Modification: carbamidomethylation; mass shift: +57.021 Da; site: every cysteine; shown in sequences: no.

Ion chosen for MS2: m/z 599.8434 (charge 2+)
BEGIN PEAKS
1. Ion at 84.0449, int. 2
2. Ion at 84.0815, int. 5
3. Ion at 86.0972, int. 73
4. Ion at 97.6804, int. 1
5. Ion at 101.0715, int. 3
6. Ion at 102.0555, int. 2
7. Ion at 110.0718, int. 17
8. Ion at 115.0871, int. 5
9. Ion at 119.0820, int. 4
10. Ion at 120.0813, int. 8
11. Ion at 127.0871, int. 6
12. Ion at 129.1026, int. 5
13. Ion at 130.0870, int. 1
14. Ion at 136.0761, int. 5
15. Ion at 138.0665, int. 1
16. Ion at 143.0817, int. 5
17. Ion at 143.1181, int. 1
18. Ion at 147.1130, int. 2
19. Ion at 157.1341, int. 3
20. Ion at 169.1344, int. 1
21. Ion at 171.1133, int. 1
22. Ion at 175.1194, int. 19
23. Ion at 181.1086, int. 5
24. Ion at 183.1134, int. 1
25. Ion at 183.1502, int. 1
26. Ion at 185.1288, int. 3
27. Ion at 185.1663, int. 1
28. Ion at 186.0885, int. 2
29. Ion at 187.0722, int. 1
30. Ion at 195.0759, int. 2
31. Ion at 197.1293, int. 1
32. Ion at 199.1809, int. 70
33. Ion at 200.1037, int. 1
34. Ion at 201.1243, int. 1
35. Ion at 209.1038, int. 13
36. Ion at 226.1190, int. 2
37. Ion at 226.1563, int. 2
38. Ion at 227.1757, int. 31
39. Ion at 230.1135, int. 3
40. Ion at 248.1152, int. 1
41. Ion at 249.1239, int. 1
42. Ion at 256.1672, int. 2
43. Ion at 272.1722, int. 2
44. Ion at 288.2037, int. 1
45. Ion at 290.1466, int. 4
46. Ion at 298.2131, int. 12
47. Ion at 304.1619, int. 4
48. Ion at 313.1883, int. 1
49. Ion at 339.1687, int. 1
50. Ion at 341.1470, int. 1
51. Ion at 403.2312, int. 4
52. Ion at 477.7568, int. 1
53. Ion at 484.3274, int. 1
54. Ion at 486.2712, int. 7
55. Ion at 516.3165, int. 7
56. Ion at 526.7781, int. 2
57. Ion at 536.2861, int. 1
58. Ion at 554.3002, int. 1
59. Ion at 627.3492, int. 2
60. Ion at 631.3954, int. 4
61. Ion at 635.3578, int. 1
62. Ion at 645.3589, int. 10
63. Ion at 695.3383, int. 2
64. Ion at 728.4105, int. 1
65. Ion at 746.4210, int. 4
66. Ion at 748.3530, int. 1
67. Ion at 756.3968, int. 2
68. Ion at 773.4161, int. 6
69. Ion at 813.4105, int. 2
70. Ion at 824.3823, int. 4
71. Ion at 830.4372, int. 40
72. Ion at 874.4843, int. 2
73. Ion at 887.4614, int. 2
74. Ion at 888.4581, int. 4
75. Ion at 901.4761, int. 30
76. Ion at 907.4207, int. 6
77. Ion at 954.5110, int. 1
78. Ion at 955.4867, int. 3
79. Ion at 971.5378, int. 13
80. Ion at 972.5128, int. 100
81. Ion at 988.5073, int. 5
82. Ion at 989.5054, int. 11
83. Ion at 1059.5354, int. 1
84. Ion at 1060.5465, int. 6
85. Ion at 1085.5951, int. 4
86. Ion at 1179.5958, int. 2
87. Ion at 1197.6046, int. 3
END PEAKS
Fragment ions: 175.1194 = y1 +R; 290.1466 = y2 +D; 403.2312 = y3 +I; 516.3165 = y4 +L; 645.3589 = y5 +E; 773.4161 = y6 +Q; 830.4372 = y7 +G; 901.4761 = y8 +A; 972.5128 = y9 +A; 1085.5951 = y10 +I; 227.1757 = b2 +LI; 298.2131 = b3 +A; 627.3492 = y5-H2O; 756.3968 = y6-NH3; 813.4105 = y7-NH3; 954.5110 = y9-H2O; 955.4867 = y9-NH3; 477.7568 = y9-H2O²⁺; 199.1809 = a2; 115.0871 = internal AA-CO; 143.0817 = internal AA; 157.1341 = internal IA-CO; 185.1288 = internal IA; 186.0885 = internal GQ; 200.1037 = internal AAG; 256.1672 = internal IAA; 313.1883 = internal IAAG; 84.0449 = immonium E-H2O; 86.0972 = immonium L/I; 101.0715 = immonium Q; 102.0555 = immonium E
Best match: LIAAGQELIDR
Confidence: confident
Mods: none
Chemical formula: C52H91N15O17
Backbone bonds with an ion: 10 of 10
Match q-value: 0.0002
Measured neutral mass: 1197.672 Da

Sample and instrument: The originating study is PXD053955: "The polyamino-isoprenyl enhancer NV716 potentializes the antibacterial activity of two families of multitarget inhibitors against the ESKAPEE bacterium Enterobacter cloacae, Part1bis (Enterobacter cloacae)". Species sampled: Enterobacter cloacae. Cells treated overnight with probe plus NV716 were bead-lysed, clicked to desthiobiotin-PEG3-azide and enriched on streptavidin. Proteins ran briefly into a NuPAGE gel and were trypsin digested. LC-MS/MS ran on a Q Exactive Plus with HCD, label-free quantification. Digested with trypsin. Spectra from Q Exactive Plus. These are deconvoluted peaks, so an ion of higher charge, the precursor included, can appear at its 1+ m/z.